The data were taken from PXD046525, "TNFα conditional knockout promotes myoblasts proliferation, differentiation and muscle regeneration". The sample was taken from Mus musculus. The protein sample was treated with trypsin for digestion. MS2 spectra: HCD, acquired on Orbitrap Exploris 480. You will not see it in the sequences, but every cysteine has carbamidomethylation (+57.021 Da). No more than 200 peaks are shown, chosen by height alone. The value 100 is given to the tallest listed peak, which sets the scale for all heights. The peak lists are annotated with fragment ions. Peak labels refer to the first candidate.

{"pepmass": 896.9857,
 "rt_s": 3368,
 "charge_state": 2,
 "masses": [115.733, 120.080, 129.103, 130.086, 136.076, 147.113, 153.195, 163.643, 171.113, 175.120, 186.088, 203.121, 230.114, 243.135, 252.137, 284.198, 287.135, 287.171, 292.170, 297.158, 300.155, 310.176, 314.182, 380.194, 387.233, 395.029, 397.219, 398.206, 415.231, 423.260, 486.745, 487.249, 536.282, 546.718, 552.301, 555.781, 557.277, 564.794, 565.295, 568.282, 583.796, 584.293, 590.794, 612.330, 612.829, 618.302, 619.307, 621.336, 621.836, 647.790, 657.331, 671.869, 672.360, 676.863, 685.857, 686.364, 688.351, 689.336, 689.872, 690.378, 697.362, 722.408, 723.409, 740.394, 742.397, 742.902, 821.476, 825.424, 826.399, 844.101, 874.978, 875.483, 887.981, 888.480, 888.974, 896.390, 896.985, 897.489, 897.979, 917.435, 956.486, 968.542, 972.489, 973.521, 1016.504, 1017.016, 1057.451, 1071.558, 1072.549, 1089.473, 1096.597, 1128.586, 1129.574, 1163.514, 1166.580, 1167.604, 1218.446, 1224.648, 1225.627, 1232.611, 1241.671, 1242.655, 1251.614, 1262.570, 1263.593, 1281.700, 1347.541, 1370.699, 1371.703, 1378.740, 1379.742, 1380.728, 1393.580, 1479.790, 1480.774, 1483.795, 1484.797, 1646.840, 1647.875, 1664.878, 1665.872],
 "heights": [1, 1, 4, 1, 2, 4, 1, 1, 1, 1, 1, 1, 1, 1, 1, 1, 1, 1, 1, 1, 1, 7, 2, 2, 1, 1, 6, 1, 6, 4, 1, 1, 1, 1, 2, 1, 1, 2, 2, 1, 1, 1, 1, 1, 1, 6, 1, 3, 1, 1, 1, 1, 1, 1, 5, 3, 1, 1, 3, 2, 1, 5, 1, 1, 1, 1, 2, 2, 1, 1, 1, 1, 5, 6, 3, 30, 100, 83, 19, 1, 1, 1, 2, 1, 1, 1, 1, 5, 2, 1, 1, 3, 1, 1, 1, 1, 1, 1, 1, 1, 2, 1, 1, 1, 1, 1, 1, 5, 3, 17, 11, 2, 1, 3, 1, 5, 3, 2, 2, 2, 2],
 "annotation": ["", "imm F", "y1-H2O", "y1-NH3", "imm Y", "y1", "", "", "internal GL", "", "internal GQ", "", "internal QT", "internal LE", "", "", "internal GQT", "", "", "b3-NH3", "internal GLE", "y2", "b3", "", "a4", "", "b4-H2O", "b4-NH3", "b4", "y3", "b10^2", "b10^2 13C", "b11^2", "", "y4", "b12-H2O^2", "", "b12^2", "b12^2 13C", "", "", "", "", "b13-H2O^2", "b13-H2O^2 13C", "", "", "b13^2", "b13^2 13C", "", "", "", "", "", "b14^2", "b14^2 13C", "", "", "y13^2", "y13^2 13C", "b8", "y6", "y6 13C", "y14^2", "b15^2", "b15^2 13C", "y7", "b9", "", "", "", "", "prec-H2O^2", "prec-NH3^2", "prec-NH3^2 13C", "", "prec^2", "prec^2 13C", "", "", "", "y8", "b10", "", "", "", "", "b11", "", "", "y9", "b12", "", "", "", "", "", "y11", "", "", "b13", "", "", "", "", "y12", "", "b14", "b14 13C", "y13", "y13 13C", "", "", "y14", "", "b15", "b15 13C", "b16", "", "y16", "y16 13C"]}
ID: KGQTPGGAQFVGLELYK
Certainty: 0.99
Elemental formula: C82H129N21O24 | Precursor error: +2.7 ppm | Explained intensity: 77% | Bond coverage: 14 of 16 | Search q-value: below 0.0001